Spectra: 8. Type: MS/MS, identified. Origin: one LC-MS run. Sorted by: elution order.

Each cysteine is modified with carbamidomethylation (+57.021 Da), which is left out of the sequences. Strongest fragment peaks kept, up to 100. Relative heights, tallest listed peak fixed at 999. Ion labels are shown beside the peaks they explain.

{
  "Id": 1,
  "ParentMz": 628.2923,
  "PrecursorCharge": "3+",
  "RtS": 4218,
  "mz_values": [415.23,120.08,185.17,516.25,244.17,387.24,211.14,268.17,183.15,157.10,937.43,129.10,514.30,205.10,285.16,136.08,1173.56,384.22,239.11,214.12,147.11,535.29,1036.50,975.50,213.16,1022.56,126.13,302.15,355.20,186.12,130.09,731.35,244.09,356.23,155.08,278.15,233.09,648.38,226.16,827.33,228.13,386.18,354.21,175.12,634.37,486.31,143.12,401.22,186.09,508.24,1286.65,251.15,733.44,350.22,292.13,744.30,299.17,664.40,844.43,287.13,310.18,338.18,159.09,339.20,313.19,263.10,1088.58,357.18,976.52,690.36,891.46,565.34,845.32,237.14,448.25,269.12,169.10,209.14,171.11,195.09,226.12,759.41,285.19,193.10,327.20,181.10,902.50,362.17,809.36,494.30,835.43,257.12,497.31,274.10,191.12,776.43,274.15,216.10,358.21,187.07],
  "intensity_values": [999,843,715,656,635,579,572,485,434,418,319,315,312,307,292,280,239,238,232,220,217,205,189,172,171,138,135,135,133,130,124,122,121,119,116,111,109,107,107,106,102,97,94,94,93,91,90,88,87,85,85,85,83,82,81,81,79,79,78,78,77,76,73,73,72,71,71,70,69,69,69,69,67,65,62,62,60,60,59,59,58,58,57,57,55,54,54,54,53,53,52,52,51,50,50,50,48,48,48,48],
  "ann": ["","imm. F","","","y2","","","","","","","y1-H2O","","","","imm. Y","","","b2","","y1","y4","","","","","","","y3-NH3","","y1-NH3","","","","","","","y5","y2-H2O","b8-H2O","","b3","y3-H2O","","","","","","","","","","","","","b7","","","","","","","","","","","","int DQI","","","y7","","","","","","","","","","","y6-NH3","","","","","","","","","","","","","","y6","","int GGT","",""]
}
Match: THFEDGGTFDQIYQPK
Confidence: 99%
PTMs: none | Precursor error: +0.9 ppm | Matched intensity: 24% | Precursor neutral mass: 1881.855 Da
Further peaks fit a co-eluting peptide: LVGGVAVIHVGAATETEMK, charge 3, m/z 628.01; its peaks: 213.16: b2, 278.15: y2, 327.20: b4, 497.31: b6, 508.24: y4, 937.43: y9, 1036.50: y10, 1173.56: y11, 1286.65: y12

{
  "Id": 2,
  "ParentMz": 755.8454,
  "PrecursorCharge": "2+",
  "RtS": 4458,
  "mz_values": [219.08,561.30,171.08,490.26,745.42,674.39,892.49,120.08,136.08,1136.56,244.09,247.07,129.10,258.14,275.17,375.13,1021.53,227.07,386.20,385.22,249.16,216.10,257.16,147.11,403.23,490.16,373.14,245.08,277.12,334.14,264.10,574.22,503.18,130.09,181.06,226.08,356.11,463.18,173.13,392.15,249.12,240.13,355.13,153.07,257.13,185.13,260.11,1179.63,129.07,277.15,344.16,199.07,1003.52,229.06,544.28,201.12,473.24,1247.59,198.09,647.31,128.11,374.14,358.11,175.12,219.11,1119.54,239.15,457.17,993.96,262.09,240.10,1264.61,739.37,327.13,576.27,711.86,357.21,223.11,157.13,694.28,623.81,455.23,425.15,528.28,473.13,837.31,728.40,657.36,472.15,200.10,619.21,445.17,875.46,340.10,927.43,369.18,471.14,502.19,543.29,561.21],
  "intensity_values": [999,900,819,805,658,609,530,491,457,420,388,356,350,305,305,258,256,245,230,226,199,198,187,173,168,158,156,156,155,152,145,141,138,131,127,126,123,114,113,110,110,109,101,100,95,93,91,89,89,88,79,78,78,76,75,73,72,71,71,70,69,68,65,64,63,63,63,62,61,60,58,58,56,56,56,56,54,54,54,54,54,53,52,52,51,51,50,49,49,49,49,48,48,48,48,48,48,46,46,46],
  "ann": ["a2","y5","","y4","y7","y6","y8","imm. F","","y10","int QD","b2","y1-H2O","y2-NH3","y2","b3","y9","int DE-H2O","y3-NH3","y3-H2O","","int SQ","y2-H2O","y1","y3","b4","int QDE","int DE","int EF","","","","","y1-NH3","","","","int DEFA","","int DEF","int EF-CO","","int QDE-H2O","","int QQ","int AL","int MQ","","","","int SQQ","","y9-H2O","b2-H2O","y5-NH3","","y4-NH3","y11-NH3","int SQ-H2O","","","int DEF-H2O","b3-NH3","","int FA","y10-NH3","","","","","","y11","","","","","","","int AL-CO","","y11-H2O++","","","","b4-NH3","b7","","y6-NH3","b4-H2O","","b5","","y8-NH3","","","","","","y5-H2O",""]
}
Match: DMQDEFALASQQK
Confidence: 99%
PTMs: none | Precursor error: -0.5 ppm | Matched intensity: 72% | Precursor neutral mass: 1509.676 Da

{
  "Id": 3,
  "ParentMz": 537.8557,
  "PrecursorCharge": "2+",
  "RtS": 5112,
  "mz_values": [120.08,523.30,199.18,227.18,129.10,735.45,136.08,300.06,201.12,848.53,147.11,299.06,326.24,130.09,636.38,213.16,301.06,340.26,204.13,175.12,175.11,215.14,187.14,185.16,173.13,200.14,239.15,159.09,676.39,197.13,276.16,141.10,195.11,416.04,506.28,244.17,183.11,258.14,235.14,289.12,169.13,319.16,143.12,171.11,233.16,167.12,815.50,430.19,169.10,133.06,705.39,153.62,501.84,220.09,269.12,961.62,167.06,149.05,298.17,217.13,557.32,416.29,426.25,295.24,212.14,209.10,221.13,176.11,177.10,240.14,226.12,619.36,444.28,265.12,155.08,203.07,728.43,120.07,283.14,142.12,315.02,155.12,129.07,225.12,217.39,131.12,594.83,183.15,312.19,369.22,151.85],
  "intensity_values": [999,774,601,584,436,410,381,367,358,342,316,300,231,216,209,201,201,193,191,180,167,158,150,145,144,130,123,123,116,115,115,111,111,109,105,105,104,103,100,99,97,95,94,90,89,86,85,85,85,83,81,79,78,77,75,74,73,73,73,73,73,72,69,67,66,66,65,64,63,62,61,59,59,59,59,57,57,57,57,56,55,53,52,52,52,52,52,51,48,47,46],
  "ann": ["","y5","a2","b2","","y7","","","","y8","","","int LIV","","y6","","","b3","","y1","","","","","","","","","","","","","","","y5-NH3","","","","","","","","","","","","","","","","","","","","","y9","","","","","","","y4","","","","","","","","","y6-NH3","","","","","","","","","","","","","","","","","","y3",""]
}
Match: ILIVLPGPPR
Confidence: 99%
PTMs: none | Precursor error: +0.7 ppm | Matched intensity: 29% | Precursor neutral mass: 1073.697 Da

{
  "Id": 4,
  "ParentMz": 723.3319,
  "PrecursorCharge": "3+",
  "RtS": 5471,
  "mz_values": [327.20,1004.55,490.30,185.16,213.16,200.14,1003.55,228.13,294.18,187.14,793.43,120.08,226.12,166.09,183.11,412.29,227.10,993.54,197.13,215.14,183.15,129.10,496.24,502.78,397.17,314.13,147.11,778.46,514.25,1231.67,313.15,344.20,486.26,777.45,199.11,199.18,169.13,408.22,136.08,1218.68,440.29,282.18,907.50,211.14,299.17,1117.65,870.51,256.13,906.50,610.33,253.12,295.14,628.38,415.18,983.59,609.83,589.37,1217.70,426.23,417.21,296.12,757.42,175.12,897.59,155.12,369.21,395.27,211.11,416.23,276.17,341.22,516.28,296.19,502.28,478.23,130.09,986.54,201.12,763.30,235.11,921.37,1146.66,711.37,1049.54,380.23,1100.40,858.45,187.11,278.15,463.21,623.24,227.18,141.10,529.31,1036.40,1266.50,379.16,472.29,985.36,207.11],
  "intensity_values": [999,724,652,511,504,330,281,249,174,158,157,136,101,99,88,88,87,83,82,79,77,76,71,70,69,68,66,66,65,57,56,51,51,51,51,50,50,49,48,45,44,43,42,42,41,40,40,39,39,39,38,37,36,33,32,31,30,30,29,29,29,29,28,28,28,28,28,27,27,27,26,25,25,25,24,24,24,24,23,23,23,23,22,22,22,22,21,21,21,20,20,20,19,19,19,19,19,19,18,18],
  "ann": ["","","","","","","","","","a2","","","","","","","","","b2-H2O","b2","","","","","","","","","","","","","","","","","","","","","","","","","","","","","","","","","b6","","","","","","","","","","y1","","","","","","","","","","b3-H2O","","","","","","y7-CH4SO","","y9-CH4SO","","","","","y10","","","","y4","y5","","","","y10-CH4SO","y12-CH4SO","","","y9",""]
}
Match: TIVSLNPIMVDGTGM[+15.9949]CGACR
Confidence: 85%
PTMs: oxidation on M15 | Precursor error: -7.2 ppm | Matched intensity: 7% | Precursor neutral mass: 2166.974 Da

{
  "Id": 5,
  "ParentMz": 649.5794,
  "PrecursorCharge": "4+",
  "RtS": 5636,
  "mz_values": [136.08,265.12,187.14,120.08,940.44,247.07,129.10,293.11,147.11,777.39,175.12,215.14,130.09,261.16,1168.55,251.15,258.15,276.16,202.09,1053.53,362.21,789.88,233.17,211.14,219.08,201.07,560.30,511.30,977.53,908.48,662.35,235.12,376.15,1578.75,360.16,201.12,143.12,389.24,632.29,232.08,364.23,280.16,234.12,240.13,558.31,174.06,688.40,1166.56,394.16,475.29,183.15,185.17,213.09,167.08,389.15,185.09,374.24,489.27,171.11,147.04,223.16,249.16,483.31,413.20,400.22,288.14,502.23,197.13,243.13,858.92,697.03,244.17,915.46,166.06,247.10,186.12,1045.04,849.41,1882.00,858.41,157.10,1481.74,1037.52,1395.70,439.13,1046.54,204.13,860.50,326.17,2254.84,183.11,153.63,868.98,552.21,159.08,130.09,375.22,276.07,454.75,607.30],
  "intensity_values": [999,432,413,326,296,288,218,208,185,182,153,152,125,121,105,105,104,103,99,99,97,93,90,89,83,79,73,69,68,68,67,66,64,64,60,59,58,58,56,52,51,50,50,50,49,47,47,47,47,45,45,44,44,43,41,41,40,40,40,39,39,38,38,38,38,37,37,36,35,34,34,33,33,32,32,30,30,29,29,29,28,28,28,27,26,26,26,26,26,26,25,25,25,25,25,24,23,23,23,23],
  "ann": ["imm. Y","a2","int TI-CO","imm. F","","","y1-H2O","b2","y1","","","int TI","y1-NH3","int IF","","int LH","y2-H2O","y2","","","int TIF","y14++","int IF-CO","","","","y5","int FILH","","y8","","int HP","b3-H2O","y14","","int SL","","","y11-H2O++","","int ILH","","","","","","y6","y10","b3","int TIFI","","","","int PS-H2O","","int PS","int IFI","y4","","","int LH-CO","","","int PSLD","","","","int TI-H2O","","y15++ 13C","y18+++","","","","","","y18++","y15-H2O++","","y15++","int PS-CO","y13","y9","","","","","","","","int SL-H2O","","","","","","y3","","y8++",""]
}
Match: YETIFILHPSLDEEGYKANVEK
Confidence: 99%
PTMs: none | Precursor error: -0.7 ppm | Matched intensity: 62% | Precursor neutral mass: 2594.288 Da

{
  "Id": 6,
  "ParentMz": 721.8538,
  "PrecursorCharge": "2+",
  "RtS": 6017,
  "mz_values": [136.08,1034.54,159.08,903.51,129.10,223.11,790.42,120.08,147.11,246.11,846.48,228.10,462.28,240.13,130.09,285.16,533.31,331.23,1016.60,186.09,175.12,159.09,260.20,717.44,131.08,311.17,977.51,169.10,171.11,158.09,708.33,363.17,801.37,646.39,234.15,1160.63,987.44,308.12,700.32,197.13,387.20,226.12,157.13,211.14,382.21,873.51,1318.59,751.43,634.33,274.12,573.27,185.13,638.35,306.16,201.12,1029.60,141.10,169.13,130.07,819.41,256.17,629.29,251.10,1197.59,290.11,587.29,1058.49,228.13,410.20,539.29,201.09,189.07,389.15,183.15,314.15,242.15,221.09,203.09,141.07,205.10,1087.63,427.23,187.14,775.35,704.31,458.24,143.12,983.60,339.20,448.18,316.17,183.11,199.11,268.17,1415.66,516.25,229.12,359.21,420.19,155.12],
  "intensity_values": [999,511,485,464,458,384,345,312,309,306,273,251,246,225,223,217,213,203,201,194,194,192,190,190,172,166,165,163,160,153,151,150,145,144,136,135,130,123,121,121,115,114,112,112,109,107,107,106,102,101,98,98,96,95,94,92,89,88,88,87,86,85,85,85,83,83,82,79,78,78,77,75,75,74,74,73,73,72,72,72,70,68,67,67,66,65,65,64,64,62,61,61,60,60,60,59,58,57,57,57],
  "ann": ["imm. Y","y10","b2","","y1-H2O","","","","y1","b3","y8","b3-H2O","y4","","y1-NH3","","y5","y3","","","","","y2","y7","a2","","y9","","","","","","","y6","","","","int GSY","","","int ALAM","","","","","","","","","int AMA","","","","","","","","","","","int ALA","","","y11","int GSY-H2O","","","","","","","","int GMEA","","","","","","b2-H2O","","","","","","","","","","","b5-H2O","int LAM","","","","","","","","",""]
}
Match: TGSYGMEALAMAIK
Confidence: 99%
PTMs: none | Precursor error: -1.0 ppm | Matched intensity: 42% | Precursor neutral mass: 1441.693 Da

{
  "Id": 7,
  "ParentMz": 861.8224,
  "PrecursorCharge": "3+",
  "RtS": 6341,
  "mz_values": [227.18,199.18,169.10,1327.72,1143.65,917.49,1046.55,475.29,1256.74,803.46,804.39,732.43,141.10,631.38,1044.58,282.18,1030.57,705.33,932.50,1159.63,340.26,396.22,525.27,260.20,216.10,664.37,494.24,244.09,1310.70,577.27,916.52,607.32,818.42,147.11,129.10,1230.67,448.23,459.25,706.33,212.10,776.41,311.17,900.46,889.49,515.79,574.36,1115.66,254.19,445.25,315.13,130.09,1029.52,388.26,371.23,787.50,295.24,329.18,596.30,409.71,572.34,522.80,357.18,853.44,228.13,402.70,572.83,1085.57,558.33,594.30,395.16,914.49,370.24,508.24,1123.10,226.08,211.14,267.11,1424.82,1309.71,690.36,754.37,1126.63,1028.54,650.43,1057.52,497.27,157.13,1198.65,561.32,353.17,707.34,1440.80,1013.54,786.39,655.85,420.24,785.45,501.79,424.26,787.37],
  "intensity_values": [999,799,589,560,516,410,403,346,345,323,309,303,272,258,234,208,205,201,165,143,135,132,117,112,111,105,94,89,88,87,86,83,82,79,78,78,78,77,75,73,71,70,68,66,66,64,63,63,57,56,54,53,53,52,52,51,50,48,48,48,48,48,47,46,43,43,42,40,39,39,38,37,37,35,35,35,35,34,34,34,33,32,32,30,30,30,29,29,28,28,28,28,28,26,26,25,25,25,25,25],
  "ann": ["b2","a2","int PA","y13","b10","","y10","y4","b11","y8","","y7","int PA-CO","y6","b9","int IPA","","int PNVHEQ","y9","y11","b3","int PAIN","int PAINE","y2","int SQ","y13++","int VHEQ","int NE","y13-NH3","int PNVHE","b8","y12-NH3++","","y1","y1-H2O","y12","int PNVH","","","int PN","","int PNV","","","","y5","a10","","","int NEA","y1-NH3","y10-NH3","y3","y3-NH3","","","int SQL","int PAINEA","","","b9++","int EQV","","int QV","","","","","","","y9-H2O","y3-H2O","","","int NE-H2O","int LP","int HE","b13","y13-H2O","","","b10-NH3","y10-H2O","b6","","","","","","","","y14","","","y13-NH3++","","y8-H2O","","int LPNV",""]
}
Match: LLLPNVHEQVIPAINEATGVSQLK
Confidence: 99%
PTMs: none | Precursor error: +0.8 ppm | Matched intensity: 79% | Precursor neutral mass: 2582.445 Da

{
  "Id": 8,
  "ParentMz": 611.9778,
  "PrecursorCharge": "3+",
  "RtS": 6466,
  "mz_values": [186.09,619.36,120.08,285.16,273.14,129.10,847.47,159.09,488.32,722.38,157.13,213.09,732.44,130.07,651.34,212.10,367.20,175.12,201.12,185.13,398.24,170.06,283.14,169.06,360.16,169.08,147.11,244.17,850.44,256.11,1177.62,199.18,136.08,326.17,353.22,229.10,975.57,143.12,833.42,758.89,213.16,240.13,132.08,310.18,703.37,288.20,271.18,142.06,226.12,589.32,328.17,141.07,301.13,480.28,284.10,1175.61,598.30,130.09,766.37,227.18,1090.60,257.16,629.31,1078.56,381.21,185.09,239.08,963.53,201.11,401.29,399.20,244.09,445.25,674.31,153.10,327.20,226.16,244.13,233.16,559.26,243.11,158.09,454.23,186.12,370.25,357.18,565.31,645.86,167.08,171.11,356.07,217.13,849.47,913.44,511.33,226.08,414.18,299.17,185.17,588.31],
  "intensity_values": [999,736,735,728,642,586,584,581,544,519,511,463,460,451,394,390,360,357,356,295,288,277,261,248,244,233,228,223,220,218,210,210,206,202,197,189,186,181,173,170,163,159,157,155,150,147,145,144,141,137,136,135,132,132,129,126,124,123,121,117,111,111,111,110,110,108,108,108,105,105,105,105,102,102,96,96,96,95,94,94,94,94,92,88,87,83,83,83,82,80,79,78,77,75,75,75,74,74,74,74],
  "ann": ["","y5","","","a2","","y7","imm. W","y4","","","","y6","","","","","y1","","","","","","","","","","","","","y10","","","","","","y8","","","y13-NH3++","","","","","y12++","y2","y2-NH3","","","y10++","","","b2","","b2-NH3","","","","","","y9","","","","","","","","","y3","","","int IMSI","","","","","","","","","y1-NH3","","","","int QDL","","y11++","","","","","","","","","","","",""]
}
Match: NWQDLSDKDIMSIIR
Confidence: 99%
PTMs: none | Precursor error: +1.4 ppm | Matched intensity: 27% | Precursor neutral mass: 1832.912 Da
Further peaks fit a co-eluting peptide: ANVLIFPDIQAGNIGYK, charge 3, m/z 611.67; its peaks: 147.11: y1, 186.09: b2, 285.16: b3, 310.18: y2, 367.20: y3, 398.24: b4, 480.28: y4, 511.33: b5, 651.34: y6, 722.38: y7, 850.44: y8, 963.53: y9, 1078.56: y10, 1175.61: y11

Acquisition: A chain-elongating enrichment culture dominated by Clostridium kluyveri was grown in batch bioreactors with ethanol as the only substrate (or with added acetate or butyrate) to test whether the catabolic stoichiometry shifts, for example to direct ethanol-to-hexanoate conversion. Whole-cell shotgun proteomics compared biomass from the inoculum with samples taken at the start of later metabolic phases of the ethanol-only batch, each injected in technical replicate. The sample: organism: Clostridium kluyveri-dominated enrichment culture; material: cell pellet; medium: mineral medium. Cleaved with trypsin. Run on Q Exactive, fragmented with HCD.